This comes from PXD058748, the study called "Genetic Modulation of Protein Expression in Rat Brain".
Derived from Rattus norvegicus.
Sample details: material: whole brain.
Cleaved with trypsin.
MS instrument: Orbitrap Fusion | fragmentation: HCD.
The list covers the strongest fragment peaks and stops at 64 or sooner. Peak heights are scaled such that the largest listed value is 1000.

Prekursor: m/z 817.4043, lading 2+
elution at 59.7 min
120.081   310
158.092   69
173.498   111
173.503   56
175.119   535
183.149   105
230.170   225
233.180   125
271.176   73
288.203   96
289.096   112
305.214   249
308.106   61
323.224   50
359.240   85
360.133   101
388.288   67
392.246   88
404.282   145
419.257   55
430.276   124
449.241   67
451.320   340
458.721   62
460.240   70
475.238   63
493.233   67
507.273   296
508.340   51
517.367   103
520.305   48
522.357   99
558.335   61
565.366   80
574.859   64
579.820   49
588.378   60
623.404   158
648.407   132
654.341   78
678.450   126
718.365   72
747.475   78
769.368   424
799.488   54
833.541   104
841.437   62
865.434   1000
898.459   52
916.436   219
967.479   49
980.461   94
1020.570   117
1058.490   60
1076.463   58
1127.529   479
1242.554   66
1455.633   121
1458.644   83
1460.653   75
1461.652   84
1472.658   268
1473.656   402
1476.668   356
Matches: {"[+304.2071]-SDFDFC[+57.0215]QAAIR": "high"}
Mods: a TMTpro tag on the N-terminus and carbamidomethylation on C6
Formula: C65[13C]7H109N17[15N]2O22S
Calculated mass: 1632.7891 Da
Intensity explained: 51%
Bond coverage: 10 of 10
From protein: Threonine synthase-like 1 (Thnsl1, E9PTK4)
Location: 435-445
Organism: Rattus norvegicus
Precursor neutral mass: 1632.794 Da
Order not fixed by the main ion series: none
Fragment matches:
y1: 175.12
y2: 288.20
y3: 359.24
y4: 430.28
y5: 558.34
y6: 718.37
y7: 865.43
y8: 980.46
y9: 1127.53
y10: 1242.55
b1: 392.25
b2: 507.27
b3: 654.34
b4: 769.37
b5: 916.44
b6: 1076.46
y1-NH3: 158.09
y2-NH3: 271.18
internal C[+57.0215]Q: 289.10
internal FC[+57.0215]: 308.11
internal C[+57.0215]QA: 360.13
immonium F: 120.08
tag ion: 305.21